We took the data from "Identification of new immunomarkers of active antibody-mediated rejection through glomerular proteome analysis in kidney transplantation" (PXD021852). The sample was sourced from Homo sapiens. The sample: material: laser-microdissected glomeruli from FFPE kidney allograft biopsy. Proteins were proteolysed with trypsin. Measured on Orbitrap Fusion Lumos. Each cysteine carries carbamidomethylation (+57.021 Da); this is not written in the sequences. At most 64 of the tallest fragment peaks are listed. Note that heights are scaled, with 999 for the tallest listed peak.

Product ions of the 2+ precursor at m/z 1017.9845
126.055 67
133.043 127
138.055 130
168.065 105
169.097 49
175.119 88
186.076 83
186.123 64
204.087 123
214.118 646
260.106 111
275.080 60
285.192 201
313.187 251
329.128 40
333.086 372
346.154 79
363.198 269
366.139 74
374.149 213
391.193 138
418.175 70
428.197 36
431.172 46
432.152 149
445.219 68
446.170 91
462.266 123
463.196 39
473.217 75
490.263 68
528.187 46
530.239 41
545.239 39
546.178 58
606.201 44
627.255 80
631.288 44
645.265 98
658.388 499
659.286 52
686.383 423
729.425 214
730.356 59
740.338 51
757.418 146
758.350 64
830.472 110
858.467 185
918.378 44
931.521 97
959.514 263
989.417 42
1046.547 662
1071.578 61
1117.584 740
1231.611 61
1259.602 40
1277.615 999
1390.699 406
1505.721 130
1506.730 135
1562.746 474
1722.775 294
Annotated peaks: immonium C(cam) 133.043, int. AP 169.097, y1 175.119, a3 186.123, b3 214.118, int. VC 260.106, a4 285.192, b4 313.187, int. CGD 333.086, y3 363.198, int. VCGD 432.152, a5 445.219, int. CGDL 446.170, y4 462.266, b5 473.217, b6 530.239, b7-H2O 627.255, b7 645.265, y6 658.388, y7 729.425, a8 730.356, b8-H2O 740.338, b8 758.350, y8 858.467, b9 918.378, y9 959.514, b10 989.417, y10 1046.547, y11 1117.584, y12-H2O 1259.602, y12 1277.615, y13 1390.699, y14 1505.721, y14 isotope 1506.730, y15 1562.746, y16 1722.775
Shortlist:
#1 GGVVCGDLCASTT[+27.9949]APVVSTR (prob. 0.30)
#2 GGVVCGDLCASTTAPVVS[+27.9949]TR (prob. 0.25)
#3 GGVVCGDLCASTTAPVVST[+27.9949]R (prob. 0.15)
#4 GGVVCGDLCAST[+27.9949]TAPVVSTR (prob. 0.10)
These differ only in where the modification sits.
Neutral mass: 2033.954 Da